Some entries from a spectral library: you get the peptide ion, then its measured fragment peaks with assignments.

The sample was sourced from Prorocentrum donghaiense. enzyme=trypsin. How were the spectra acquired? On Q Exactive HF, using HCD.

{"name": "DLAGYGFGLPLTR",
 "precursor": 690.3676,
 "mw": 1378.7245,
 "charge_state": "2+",
 "peak_list": {"101.071": 21,"102.055": 22,"104.053": 15,"110.071": 22,"120.081": [98, "Imm-F"],"129.102": 43,"130.065": 20,"130.086": 16,"136.076": [68, "Imm-Y"],"141.102": 8,"143.118": 8,"147.113": 28,"157.134": [37, "internal LA-CO"],"159.092": 39,"159.112": 21,"169.097": 15,"173.128": 25,"175.119": [44, "y1+"],"183.112": 18,"183.149": [34, "internal LP-CO"],"185.128": [22, "internal LA"],"185.164": 9,"193.097": 13,"197.128": [16, "internal LT-H2O"],"200.138": 8,"201.123": [100, "a2+"],"203.066": 20,"211.144": [21, "internal LP"],"215.138": [15, "internal LT"],"219.150": 6,"229.118": [72, "b2+"],"262.117": [7, "internal GFG"],"270.143": 6,"282.180": 18,"284.124": 6,"288.154": 6,"300.156": [19, "b3+"],"304.371": 6,"305.181": 15,"312.155": 15,"316.150": 52,"330.166": 7,"347.160": 7,"357.176": [15, "b4+"],"382.134": 8,"430.216": 7,"469.276": [8, "y4-NH3+"],"486.304": [46, "y4+"],"517.312": 7,"656.411": [41, "y6+"],"667.348": 8,"769.479": 7,"803.473": [23, "y7+"],"840.532": 14,"853.426": 6,"860.499": [77, "y8+"],"918.541": 13,"939.442": 7,"963.461": 28,"964.459": 67,"1023.556": [8, "y9+"],"1080.593": [28, "y10+"],"1081.582": 18,"1151.626": [8, "y11+"]}}
Match probability: 0.99

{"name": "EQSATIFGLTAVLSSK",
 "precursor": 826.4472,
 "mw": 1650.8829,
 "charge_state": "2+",
 "peak_list": {"101.071": [8, "Imm-Q"],"102.055": [19, "a1+"],"120.081": [75, "Imm-F"],"129.066": 49,"129.102": [37, "y1-H2O+"],"136.075": 20,"141.102": 56,"147.076": 24,"147.112": [22, "y1+"],"148.955": 33,"159.091": 19,"169.131": 14,"175.119": 21,"197.128": 17,"201.123": [8, "internal LS"],"207.112": 8,"209.970": 44,"212.102": 16,"219.149": 21,"234.144": [23, "y2+"],"240.097": [70, "b2-H2O+"],"241.081": [17, "b2-NH3+"],"242.112": [41, "internal SAT-H2O"],"245.128": 10,"247.144": 18,"258.108": [43, "b2+"],"260.123": [10, "internal SAT"],"272.176": 34,"292.128": 8,"300.169": 28,"304.378": 24,"309.119": 52,"321.176": [36, "y3+"],"327.129": [56, "b3-H2O+"],"327.201": 8,"343.199": [8, "internal GLTA"],"345.141": [9, "b3+"],"353.145": 8,"380.155": 30,"398.163": [17, "b4-H2O+"],"416.161": 8,"434.259": [47, "y4+"],"481.200": 64,"499.214": [28, "b5-H2O+"],"533.327": [22, "y5+"],"566.294": 9,"594.283": 10,"604.369": [23, "y6+"],"705.412": [27, "y7+"],"781.416": 49,"818.506": 9,"875.512": [58, "y9+"],"880.480": 10,"921.486": 17,"928.497": 9,"985.478": 8,"1022.584": [94, "y10+"],"1027.549": 10,"1124.348": 8,"1124.606": 100,"1135.662": [26, "y11+"],"1236.710": [28, "y12+"],"1353.671": 19,"1394.769": [17, "y14+"]}}
Match probability: 0.99